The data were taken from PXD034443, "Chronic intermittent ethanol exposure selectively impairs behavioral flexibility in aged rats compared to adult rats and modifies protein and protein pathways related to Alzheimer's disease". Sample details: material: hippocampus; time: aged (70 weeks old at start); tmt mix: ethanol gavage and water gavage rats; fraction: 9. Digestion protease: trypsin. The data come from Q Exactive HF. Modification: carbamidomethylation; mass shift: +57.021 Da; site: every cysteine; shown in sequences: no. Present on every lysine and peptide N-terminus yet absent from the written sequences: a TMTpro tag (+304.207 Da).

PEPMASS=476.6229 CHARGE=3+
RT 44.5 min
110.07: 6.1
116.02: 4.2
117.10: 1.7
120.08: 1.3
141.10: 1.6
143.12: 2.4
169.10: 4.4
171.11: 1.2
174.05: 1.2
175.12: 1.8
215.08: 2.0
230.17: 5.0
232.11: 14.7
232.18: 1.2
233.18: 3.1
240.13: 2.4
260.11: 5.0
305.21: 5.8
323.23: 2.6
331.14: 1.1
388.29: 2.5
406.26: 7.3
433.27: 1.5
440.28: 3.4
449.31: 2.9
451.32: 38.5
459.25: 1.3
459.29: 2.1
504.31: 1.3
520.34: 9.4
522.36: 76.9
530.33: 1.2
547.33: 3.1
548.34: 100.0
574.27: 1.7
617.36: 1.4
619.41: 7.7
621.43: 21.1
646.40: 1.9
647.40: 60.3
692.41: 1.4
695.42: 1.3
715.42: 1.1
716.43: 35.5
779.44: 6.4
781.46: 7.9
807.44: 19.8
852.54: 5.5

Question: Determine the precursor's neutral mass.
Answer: Result 1426.847 Da; calc: (m/z − 1.00728) × 3.

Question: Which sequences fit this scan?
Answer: TAAVCVAK (99%)

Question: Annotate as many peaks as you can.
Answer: 143.12 int AV-CO, 171.11 int AV, 232.11 int VC-CO, 260.11 int VC, 305.21 whole tag, 331.14 int AVC, 406.26 b1+, 449.31 a2+, 451.32 y1+, 459.29 b2-H2O+, 520.34 a3+, 522.36 y2+, 530.33 b3-H2O+, 548.34 b3+, 619.41 a4+, 621.43 y3+, 647.40 b4+, 779.44 a5+, 781.46 y4+, 807.44 b5+

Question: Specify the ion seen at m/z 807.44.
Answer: The peak at m/z 807.44 belongs to b5+, i.e. the first 5 residues (TAAVC), charge 1+.